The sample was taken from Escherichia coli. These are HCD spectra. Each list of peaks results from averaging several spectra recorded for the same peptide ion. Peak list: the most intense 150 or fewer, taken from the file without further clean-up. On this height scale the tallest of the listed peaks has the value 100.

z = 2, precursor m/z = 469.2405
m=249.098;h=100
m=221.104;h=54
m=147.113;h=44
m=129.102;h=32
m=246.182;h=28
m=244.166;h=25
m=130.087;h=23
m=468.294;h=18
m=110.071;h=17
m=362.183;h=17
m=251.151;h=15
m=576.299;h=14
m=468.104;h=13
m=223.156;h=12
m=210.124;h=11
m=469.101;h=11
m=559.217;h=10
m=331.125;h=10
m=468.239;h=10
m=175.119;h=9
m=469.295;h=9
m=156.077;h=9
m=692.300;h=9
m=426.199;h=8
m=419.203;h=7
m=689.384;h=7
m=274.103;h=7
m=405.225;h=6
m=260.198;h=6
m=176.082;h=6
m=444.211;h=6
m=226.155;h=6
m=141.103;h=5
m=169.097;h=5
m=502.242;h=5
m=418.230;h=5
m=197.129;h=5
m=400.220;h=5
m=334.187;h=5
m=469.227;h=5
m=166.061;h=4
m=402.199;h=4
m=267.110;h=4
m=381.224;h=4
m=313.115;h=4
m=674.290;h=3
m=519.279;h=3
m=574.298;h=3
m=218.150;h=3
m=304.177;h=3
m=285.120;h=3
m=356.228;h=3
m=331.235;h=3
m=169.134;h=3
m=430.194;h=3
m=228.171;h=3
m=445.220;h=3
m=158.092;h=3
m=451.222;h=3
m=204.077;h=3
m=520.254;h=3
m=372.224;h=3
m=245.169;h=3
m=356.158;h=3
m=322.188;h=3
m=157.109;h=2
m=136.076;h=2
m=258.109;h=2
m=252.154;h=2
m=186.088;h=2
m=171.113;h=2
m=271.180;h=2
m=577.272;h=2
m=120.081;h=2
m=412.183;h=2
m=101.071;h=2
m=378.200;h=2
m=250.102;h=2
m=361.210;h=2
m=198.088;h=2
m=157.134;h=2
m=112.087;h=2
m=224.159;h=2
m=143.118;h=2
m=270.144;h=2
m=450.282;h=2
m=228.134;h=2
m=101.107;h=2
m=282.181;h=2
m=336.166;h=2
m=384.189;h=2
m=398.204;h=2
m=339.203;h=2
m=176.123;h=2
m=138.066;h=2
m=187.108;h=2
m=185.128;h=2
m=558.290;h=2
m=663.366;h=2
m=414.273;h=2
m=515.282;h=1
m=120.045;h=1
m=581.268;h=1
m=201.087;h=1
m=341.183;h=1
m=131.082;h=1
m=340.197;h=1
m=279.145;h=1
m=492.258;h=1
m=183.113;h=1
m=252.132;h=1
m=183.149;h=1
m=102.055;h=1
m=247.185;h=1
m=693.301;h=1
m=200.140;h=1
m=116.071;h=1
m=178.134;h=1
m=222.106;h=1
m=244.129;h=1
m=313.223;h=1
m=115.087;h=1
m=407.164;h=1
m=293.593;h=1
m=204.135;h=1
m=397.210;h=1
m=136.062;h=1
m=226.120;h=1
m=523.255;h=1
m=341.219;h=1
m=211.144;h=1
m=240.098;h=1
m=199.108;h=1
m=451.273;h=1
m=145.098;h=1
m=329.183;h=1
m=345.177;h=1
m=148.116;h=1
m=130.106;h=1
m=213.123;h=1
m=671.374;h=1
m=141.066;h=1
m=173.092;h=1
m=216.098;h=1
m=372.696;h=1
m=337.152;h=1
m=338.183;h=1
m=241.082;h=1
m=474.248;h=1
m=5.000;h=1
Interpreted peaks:
- 101.107: imm K
- 110.071: imm H
- 129.102: y1-H2O
- 130.087: y1-NH3
- 130.106: y1-H2O 13C
- 143.118: internal LG-CO
- 147.113: y1
- 148.116: y1 13C
- 171.113: internal LG
- 198.088: internal GTG-H2O
- 216.098: internal GTG
- 221.104: a2
- 222.106: a2 13C
- 223.156: internal HL-CO
- 224.159: internal HL-CO 13C
- 228.171: y2-H2O
- 246.182: y2
- 247.185: y2 13C
- 249.098: b2
- 250.102: b2 13C
- 251.151: internal HL
- 252.154: internal HL 13C
- 274.103: internal TGD
- 329.183: internal LGTG
- 331.125: internal GTGD
- 334.187: a3
- 361.210: y3
- 362.183: b3
- 400.220: y4-H2O
- 418.230: y4
- 419.203: b4
- 492.258: a5
- 502.242: b5-H2O
- 519.279: y5
- 520.254: b5
- 558.290: y6-H2O
- 576.299: y6
- 577.272: b6
- 671.374: y7-H2O
- 674.290: b7-H2O
- 689.384: y7
- 692.300: b7
- 693.301: b7 13C
Sequence: E[-18.0106]HLGTGDVK
Confidence in the match: 0.99
Alternative assignments: n/a
Chemical formula: C40H64N12O14
Calculated mass: 936.4665 Da
Intensity explained: 57%
Backbone bonds with an ion: 7 of 8